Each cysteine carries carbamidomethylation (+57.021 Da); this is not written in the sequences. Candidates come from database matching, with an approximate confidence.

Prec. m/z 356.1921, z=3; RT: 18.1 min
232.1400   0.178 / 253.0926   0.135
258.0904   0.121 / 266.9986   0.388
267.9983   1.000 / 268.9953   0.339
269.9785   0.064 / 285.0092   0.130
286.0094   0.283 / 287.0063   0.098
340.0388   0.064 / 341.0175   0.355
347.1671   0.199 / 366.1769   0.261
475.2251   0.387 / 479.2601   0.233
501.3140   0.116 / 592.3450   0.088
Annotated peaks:
- 232.1400: y2
- 253.0926: b2
- 347.1671: y3
- 366.1769: b3
- 475.2251: y5
- 479.2601: b4
- 592.3450: b5
Putative peptide: DHLLIGADGR
Match confidence: near certain
PTMs: none
Elemental formula: C45H75N15O15
Calculated monoisotopic mass: 1065.5567 Da
Error: -2.1 ppm
Intensity explained: 33%

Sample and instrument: The digest was prepared with trypsin. Instrument | Orbitrap Astral.